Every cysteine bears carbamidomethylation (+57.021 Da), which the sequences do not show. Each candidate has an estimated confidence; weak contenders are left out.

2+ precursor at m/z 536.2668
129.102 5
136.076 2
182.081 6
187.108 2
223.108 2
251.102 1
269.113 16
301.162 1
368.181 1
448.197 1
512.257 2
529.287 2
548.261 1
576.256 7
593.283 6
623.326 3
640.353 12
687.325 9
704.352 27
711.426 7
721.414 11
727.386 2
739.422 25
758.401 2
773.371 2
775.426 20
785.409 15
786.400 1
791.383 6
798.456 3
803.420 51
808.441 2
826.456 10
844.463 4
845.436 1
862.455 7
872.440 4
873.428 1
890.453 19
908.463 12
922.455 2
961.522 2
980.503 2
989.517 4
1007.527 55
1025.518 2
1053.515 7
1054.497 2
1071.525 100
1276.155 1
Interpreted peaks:
182.081: y1 +Y
269.113: y2 +S
368.181: y3 +V
301.162: b3 +SGR
448.197: b4 +M[Oxidation]
576.256: b5 +Q
704.352: b6 +K
803.420: b7 +V
890.453: b8 +S
251.102: y2-H2O
512.257: b5-CH4SO
640.353: b6-CH4SO
687.325: b6-NH3
739.422: b7-CH4SO
785.409: b7-H2O
786.400: b7-NH3
826.456: b8-CH4SO
872.440: b8-H2O
873.428: b8-NH3
548.261: a5
775.426: a7
862.455: a8
1071.525: parent
136.076: imm Y
Sequences that fit:
#1 SGRM[Oxidation]QKVSY [confident, 99%]
Intensity explained: 70%
Observed mass: 1070.519 Da
Residues whose order the peaks leave open: S1-R3

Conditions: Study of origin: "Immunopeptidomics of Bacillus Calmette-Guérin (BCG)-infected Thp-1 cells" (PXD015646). The study looks for mycobacterial peptides presented by HLA molecules on THP-1 macrophages infected with BCG, to find new tuberculosis vaccine antigens. HLA class I (W6/32) peptides were eluted from infected cells under several conditions (live or heat-killed BCG, with or without IFN-gamma plus anti-IL10, harvested at 1 or 7 days). Each sample was split into two HPLC fraction pools. Sample details: organism: Homo sapiens infected with Mycobacterium bovis BCG; strain: THP-1; material: macrophage-like cells (PMA-differentiated); treatment: infection with BCG-GFP; extract: HLA class I-bound peptides (W6/32 immunoprecipitation); fraction: pooled odd HPLC fractions. Keep in mind that nobody digested this sample with a protease before measuring it. Note that the instrument was Orbitrap Fusion Lumos.